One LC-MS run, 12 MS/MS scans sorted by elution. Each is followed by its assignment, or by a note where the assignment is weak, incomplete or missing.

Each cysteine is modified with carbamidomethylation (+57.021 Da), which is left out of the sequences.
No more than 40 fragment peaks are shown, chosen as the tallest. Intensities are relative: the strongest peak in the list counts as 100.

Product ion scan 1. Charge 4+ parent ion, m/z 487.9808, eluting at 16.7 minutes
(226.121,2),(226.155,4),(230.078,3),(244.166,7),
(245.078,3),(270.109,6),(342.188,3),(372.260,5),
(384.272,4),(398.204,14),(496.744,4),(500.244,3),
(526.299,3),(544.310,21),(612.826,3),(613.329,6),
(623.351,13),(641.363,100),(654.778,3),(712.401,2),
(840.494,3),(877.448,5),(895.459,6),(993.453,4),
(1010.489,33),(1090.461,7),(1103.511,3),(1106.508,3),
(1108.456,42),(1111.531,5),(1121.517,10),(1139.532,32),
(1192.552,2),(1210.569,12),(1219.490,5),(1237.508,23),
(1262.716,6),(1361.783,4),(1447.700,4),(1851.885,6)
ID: VKRPS[Phospho]ESEDEAPGDKPK
Match confidence: 0.55
Other possibilities: VKRPSES[Phospho]EDEAPGDKPK, 0.45
Source protein: LOW QUALITY PROTEIN: A-kinase anchor protein 12b (akap12b, A0A6P6RMI2); Protein positions: 567-583
Peaks accounted for for the leading candidate: {"y6": 641.363, "b9": 1108.456, "b9-H3PO4": 1010.489, "b10-H3PO4": 1139.532, "b10": 1237.508, "y5": 544.310, "internal PGDK": 398.204, "y6-H2O": 623.351, "b11-H3PO4": 1210.569, "y2": 244.166, "b9-H2O": 1090.461, "internal PGD": 270.109, "b8-H3PO4": 895.459, "b10-H2O": 1219.490, "y3": 372.260, "b3": 384.272, "y2-H2O": 226.155, "b8": 993.453, "y5-H2O": 526.299, "internal ED": 245.078, "b11++": 654.778, "y7": 712.401, "internal APG": 226.121}

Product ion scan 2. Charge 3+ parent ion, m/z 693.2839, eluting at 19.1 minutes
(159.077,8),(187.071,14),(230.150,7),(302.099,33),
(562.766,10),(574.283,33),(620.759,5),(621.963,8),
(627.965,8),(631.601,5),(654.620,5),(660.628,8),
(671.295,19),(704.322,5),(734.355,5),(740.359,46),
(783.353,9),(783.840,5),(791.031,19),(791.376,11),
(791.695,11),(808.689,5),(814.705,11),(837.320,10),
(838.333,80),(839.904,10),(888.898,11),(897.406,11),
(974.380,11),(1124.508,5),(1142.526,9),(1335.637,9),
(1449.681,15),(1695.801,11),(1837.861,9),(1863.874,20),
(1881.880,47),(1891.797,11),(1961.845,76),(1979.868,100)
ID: ADDLDAKTS[Phospho]KDPS[Phospho]PNSEK
Match confidence: 0.60
Other possibilities: ADDLDAKT[Phospho]SKDPS[Phospho]PNSEK, 0.30
Peaks accounted for for the leading candidate: {"y7": 838.333, "y7-H3PO4": 740.359, "y5": 574.283, "b3": 302.099, "b2": 187.071, "y16-H3PO4++": 897.406, "y14-H3PO4++": 783.353, "b11-H3PO4": 1142.526, "a2": 159.077, "prec-H3PO4+++": 660.628, "b11++": 620.759}

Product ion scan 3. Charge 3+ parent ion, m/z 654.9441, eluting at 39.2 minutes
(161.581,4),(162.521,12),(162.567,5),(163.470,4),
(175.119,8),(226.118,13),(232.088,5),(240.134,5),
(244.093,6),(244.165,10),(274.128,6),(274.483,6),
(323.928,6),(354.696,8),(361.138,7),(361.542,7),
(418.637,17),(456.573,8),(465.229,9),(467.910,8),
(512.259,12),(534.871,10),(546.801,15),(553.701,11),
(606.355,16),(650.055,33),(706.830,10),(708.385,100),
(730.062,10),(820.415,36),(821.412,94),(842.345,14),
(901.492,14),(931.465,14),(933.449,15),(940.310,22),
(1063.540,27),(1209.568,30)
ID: RHS[Phospho]DFCGPSMPVMHPK
Match confidence: 0.90
Molecular formula: C80H124N25O25PS3; Calculated monoisotopic mass: 1961.8100 Da; Source protein: MAP/microtubule affinity-regulating kinase 3 (mark4a, A0A6P6K779); Protein positions: 425-440
Peaks accounted for: {"y6": 708.385, "b7": 940.310, "y4": 512.259, "b9-H2O++": 553.701, "y2": 244.165, "internal PVMH": 465.229, "y6++": 354.696}

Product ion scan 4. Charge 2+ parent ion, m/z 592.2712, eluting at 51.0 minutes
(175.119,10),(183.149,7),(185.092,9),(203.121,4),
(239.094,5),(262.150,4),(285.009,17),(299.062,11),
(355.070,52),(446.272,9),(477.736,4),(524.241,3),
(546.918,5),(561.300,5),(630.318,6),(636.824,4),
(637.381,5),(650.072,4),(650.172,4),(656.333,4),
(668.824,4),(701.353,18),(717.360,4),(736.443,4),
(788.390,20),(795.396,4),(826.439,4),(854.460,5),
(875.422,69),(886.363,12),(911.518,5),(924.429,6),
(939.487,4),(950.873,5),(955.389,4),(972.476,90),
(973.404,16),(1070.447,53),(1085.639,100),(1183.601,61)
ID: LPSSAS[Phospho]DLASR
Match confidence: 0.98
Molecular formula: C45H79N14O21P; Calculated monoisotopic mass: 1182.5282 Da
Peaks accounted for: {"y10-H3PO4": 972.476, "y9-H3PO4": 875.422, "y10": 1070.447, "y8-H3PO4": 788.390, "y7-H3PO4": 701.353, "y9": 973.404, "y8": 886.363, "y1": 175.119, "internal PS": 185.092, "y4": 446.272, "a2": 183.149, "y6-H3PO4": 630.318, "y5": 561.300, "y9-H2O": 955.389, "y2": 262.150}

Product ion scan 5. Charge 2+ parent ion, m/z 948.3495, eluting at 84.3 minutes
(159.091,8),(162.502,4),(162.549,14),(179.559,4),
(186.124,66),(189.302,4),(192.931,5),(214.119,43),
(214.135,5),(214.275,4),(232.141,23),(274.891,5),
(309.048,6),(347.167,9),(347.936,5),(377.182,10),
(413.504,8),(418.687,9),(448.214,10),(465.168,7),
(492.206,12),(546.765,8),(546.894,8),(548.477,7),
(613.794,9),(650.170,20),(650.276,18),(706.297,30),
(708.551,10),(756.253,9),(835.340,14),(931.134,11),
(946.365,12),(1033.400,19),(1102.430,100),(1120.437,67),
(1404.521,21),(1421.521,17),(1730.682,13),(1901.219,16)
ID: NVYDWSS[Phospho]EEEETDGR
Match confidence: 0.95
Molecular formula: C75H107N20O36P; Calculated monoisotopic mass: 1894.6894 Da
Peaks accounted for: {"y10-H3PO4": 1120.437, "a2": 186.124, "b2": 214.119, "y6": 706.297, "y2": 232.141, "y9-H3PO4": 1033.400, "y7": 835.340, "b4": 492.206, "y8-H2O": 946.365, "b3": 377.182, "y4": 448.214, "y3": 347.167, "imm. W": 159.091}

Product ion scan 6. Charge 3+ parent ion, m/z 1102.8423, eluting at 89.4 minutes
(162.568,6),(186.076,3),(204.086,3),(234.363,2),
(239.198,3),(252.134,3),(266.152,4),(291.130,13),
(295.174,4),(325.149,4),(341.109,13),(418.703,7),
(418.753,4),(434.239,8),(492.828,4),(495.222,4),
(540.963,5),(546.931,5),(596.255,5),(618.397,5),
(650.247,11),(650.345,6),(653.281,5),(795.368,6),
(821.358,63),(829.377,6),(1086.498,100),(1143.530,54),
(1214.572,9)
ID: TVSS[Phospho]PTHVGISSSSLSANSAAAAGPPAPASSSTTGN
Match confidence: 0.15
Other possibilities: TVSSPTHVGISSSSLSANS[Phospho]AAAAGPPAPASSSTTGN, 0.05; TVSSPTHVGISSSSLS[Phospho]ANSAAAAGPPAPASSSTTGN, 0.05; TVSSPTHVGISSSS[Phospho]LSANSAAAAGPPAPASSSTTGN, 0.05; another sequence or form, 0.70
Peaks accounted for for the leading candidate: {"y12": 1086.498, "y9": 821.358, "y13": 1143.530, "y3": 291.130, "y14": 1214.572, "internal PPAPA": 434.239, "b16-H2O++": 795.368, "y7": 653.281, "internal PPA": 266.152, "internal GPP": 252.134}

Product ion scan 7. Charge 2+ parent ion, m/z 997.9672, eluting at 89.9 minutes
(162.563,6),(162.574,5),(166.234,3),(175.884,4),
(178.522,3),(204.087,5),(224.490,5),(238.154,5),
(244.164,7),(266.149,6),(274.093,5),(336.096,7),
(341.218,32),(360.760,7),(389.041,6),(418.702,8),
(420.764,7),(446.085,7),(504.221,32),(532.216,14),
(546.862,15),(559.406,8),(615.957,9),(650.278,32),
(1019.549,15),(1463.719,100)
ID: APS[Phospho]PVPMESPPNIQEPPK
Match confidence: 0.90
Molecular formula: C85H136N21O30PS; Calculated monoisotopic mass: 1993.9220 Da; Source protein: Ras GTPase-activating protein-binding protein 2 (g3bp2a, A0A6P6JLI4); Protein positions: 227-244
Peaks accounted for: {"y13": 1463.719, "y3": 341.218, "a5": 504.221, "y9": 1019.549, "b5": 532.216, "b3": 336.096, "y2": 244.164}

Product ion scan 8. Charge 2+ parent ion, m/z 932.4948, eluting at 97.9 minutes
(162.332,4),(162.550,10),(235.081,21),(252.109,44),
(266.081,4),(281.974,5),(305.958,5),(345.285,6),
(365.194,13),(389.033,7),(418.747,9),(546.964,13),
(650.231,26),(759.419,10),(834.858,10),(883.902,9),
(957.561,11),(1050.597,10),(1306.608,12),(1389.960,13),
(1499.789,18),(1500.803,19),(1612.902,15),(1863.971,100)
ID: NHINAEEVVVGDLVEVK
Match confidence: 0.90
Molecular formula: C81H134N22O28; Calculated monoisotopic mass: 1862.9738 Da; Source protein: Sodium/potassium-transporting ATPase subunit alpha (atp1a1b, A0A6P6KQ07); Protein positions: 179-195
Peaks accounted for: {"prec": 1863.971, "b2": 252.109, "b2-NH3": 235.081, "y14 isotope": 1500.803, "y14": 1499.789, "y15": 1612.902, "b3": 365.194, "y9": 957.561, "y7": 759.419}

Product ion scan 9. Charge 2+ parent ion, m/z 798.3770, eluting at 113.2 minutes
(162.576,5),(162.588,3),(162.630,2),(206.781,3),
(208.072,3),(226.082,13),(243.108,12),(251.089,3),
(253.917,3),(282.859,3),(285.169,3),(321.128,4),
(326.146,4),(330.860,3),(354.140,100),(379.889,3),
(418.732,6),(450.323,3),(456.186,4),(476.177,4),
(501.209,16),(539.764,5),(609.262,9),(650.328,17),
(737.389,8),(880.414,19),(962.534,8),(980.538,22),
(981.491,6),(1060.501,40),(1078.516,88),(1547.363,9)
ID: QNQFPTGTLS[Phospho]PTPK
Match confidence: 0.50
Other possibilities: QNQFPTGTLSPT[Phospho]PK, 0.40
Source protein: Gap junction protein (gja1b, A0A6P6RLY1); Protein positions: 244-257
Peaks accounted for for the leading candidate: {"b3-NH3": 354.140, "y10": 1078.516, "y10-H2O": 1060.501, "y10-H3PO4": 980.538, "y8": 880.414, "b4-NH3": 501.209, "b2-NH3": 226.082, "b2": 243.108, "y5": 609.262, "y10++": 539.764}

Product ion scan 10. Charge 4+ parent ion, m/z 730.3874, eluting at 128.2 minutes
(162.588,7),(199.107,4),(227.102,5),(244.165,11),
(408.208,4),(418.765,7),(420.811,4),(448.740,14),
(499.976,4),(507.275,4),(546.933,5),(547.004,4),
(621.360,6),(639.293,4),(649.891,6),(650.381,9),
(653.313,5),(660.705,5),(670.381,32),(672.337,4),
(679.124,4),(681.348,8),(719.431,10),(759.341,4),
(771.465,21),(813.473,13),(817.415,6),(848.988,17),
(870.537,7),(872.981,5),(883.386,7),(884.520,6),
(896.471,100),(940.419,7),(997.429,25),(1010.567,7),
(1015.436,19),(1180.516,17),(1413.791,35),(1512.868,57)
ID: KT[Phospho]PESFLGPNAALVDLDSLVSSKPKPK
Match confidence: 0.65
Other possibilities: KTPES[Phospho]FLGPNAALVDLDSLVSSKPKPK, 0.30
Peaks accounted for for the leading candidate: {"y14": 1512.868, "y13": 1413.791, "y7": 771.465, "y16++": 848.988, "y15++": 813.473, "y2": 244.165, "b8": 940.419, "b7": 883.386, "y8": 870.537, "y12++": 649.891, "y17++": 884.520, "b23+++": 817.415, "b6-H3PO4": 672.337}

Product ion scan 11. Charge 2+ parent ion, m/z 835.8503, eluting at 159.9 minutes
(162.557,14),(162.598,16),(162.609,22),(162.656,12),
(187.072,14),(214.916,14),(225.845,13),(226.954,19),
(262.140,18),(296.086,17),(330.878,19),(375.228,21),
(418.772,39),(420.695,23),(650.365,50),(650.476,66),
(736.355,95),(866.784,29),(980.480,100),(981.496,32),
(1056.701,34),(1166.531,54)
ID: [Acetyl]-MEDSGELMTEMLDK
Match confidence: 0.90
Molecular formula: C67H111N15O28S3; Calculated monoisotopic mass: 1669.6885 Da; Source protein: Pre-mRNA-processing factor 39 (LOC113094031, A0A6P6P3X5); Protein positions: 1-14
Peaks accounted for: {"y8": 980.480, "y6": 736.355, "y3": 375.228, "y2": 262.140}

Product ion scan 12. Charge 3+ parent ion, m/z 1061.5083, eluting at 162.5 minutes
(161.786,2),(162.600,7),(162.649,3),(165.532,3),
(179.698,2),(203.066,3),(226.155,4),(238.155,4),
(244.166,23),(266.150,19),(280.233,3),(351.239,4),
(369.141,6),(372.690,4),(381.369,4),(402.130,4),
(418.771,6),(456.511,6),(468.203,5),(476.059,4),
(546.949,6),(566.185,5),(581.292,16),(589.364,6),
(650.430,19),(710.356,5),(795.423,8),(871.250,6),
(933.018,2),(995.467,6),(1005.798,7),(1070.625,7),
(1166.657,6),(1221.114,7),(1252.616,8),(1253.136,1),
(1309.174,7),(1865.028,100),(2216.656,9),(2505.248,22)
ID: SDS[Phospho]PVIEDFTM[Oxidation]PPFNPNKPVGLDFVVPK
Match confidence: 0.85
Other possibilities: another sequence or form, 0.15
Molecular formula: C143H217N32O46PS; Calculated monoisotopic mass: 3181.5083 Da
Peaks accounted for: {"y17": 1865.028, "y2": 244.166, "b6-H3PO4": 581.292, "y22++": 1252.616, "y23++": 1309.174, "y10": 1070.625, "b4-H3PO4": 369.141, "y5": 589.364, "b5": 566.185, "b5-H3PO4": 468.203, "y2-H2O": 226.155, "b2": 203.066, "y17++": 933.018}

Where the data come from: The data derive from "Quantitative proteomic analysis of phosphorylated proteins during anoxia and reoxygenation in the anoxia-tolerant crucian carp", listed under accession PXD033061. Taxonomy: Carassius carassius. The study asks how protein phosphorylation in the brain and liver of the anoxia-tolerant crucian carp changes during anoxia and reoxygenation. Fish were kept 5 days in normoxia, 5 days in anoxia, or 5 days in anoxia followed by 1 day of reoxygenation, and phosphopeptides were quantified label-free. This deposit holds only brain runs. Sample details: material: brain; extract: phosphopeptides (TiO2 enrichment). Digest: trypsin. The instrument was Q Exactive.